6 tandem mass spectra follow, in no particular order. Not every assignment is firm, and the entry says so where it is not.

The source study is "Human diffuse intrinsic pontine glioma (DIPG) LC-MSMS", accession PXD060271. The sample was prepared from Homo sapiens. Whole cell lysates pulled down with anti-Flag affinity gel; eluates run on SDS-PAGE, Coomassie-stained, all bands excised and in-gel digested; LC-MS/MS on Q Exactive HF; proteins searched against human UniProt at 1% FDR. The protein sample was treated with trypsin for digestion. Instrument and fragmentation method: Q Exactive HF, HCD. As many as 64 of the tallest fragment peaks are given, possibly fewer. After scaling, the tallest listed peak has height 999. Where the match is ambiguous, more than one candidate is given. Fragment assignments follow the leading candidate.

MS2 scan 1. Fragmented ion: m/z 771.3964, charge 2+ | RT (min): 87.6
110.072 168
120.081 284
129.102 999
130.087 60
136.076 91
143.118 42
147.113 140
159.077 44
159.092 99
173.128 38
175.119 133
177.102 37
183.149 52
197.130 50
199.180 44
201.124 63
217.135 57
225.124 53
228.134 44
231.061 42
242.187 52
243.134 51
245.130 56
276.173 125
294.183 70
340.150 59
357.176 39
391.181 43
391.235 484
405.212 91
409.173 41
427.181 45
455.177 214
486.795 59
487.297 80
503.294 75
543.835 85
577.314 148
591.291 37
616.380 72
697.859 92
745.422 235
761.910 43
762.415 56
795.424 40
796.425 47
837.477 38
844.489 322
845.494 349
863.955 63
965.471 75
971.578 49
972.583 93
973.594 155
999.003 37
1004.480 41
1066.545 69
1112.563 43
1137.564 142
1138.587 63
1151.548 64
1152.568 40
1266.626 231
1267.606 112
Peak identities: 147.113 = y1 +K; 294.183 = y2 +F; 391.235 = y3 +P; 577.314 = y4 +W; 837.477 = y6 +FL; 1066.545 = y8 +NN(deam); 1137.564 = y9 +A; 1266.626 = y10 +E; 697.859 = y11++ +K; 276.173 = b2 +FK; 405.212 = b3 +E; 965.471 = b8; 1151.548 = b9 +W; 129.102 = y1-H2O; 130.087 = y1-NH3; 120.081 = imm F; 159.092 = imm W
Peptide: FKEANN(deam)FLWPFK [tentative]; alternatively FKEAN(deam)NFLWPFK [tentative]
Protein: Large ribosomal subunit protein uL30 (RPL7, P18124); Observed mass: 1540.778 Da

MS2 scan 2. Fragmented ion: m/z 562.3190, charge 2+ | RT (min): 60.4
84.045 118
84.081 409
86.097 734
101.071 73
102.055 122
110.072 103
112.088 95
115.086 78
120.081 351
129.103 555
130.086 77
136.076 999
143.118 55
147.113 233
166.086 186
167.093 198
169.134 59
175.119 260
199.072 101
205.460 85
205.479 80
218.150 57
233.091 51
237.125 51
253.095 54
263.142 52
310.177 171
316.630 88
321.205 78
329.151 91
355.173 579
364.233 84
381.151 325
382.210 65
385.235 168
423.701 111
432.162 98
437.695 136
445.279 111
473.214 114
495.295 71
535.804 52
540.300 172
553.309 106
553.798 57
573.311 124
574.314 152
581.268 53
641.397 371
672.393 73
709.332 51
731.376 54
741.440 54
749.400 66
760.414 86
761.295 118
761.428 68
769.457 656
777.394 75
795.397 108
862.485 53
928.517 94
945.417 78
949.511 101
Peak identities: 175.119 = y1 +R; 769.457 = y7; 385.235 = y7++; 199.072 = b2 +TN(-nh3); 355.173 = b3 +R; 749.400 = b7; 862.485 = b8 +L; 949.511 = b9 +S; 553.309 = parent-H2O++; 553.798 = parent-NH3++; 86.097 = imm L/I; 112.088 = imm R-NH3
Peptide: TN(-nh3)RPPLSLSR [leaning]
Observed mass: 1122.623 Da

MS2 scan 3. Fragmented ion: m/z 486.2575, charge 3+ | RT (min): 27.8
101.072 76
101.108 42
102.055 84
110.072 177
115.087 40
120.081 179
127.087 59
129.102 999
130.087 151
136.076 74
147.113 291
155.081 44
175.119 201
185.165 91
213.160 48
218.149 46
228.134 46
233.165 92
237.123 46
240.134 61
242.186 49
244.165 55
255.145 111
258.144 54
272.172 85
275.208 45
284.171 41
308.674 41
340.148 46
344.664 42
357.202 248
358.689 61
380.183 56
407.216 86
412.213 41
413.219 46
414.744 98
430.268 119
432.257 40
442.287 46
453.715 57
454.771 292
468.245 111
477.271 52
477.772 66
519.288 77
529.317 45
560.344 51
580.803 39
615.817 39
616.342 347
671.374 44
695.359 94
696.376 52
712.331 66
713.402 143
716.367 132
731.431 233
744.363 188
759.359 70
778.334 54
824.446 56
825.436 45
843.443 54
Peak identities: 175.119 = y1 +R; 432.257 = y4 +SVA; 519.288 = y5 +S; 616.342 = y6 +P; 308.674 = y6++; 357.202 = y7++ +P; 744.363 = b6; 101.108 = a1; 716.367 = a6; 240.134 = int. SVA-H2O; 258.144 = int. SVA; 468.245 = int. PPSSV
Peptide: KRE(cam)DSAPPSSVAR [doubtful]; alternatively KRED(cam)SAPPSSVAR [doubtful]
Observed mass: 1455.751 Da

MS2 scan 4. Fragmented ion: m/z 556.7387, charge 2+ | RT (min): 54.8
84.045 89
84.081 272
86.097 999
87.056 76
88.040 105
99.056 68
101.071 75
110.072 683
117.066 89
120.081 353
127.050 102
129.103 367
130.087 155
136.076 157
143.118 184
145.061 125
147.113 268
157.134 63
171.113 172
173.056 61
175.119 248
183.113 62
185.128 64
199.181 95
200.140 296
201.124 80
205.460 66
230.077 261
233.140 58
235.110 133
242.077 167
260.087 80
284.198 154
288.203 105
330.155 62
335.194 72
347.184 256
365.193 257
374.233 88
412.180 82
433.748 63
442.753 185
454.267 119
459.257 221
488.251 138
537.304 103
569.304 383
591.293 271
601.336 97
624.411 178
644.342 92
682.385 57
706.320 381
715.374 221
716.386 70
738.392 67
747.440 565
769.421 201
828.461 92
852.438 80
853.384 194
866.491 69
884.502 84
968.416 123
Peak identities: 175.119 = y1 +R; 288.203 = y2 +L; 591.293 = y4 +C(pam)E; 706.320 = y5 +D; 853.384 = y6 +F; 968.416 = y7 +D; 145.061 = b2 +GS; 260.087 = b3 +D; 127.050 = b2-H2O; 242.077 = b3-H2O; 117.066 = a2; 84.045 = imm E-H2O; 86.097 = imm L/I; 88.040 = imm D; 120.081 = imm F
Peptide: GSDFDC(pam)ELR [leaning]
Observed mass: 1111.463 Da

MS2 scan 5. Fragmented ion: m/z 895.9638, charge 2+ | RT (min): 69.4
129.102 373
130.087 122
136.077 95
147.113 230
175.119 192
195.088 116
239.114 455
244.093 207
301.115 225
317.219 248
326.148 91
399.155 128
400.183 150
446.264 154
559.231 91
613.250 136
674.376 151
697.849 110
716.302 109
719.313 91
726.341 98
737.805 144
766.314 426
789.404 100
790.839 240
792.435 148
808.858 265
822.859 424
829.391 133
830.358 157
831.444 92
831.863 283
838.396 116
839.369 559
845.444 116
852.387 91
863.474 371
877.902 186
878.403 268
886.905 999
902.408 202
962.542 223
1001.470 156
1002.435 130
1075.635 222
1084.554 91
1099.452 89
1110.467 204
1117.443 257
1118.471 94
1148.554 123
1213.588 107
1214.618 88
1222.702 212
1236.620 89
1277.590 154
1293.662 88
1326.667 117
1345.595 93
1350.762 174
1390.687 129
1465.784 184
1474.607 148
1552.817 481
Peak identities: 175.119 = y1 +R; 792.435 = y6; 863.474 = y7 +A; 962.542 = y8 +V; 1075.635 = y9 +L; 1222.702 = y10 +F; 1350.762 = y11 +Q; 1465.784 = y12 +D; 1552.817 = y13 +S; 845.444 = y14++ +H; 239.114 = b2 +TH; 326.148 = b3 +S; 716.302 = b6 +DQF; 829.391 = b7 +L
Peptide: THSDQFLVAFKE(cam)VGR [tentative]; alternatively THSDQFLVAFK(cam)EVGR [doubtful]
Observed mass: 1789.913 Da

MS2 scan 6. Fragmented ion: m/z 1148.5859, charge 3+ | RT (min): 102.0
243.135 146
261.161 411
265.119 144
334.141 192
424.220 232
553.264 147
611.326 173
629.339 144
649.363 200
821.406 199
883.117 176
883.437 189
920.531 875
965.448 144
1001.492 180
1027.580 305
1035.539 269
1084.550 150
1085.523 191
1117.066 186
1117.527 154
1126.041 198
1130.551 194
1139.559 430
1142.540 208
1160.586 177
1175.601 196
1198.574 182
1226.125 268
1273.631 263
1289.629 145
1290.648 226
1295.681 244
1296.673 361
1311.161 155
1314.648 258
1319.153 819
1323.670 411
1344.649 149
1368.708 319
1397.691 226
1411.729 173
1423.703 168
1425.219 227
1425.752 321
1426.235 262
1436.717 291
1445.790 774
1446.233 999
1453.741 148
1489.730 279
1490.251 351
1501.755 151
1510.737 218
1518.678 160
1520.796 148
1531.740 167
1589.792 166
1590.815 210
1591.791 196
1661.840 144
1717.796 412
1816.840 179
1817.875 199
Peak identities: 611.326 = y5; 920.531 = y8 +PVL; 1035.539 = y9 +D; 1295.681 = y11 +FL; 1520.796 = y13 +PQ; 1117.066 = y19++; 1160.586 = y20++ +S; 1226.125 = y21++ +M; 1290.648 = y22++ +E; 1319.153 = y23++ +G; 1368.708 = y24++ +V; 1425.219 = y25++ +L; 1489.730 = y26++ +E; 1589.792 = y28++ +SI; 265.119 = b2 +YT; 334.141 = b3-H2O; 1001.492 = b18-H2O++; 1139.559 = b20-NH3++; 1436.717 = b26-NH3++; 1296.673 = y11 M+1
Peptide: YTSIELVGEMSEVVDRNPQFLDPVLGYLMK at M+1 [fairly confident]
Calculated mass: 3441.7200 Da; Protein: Transportin-3 (TNPO3, Q9Y5L0); Observed mass: 3442.736 Da (M+1 peak); Order not fixed by the main ion series: Y1-T2, S3-I4, E12-N17, P18-Q19, F20-L21, P23-L25, G26-K30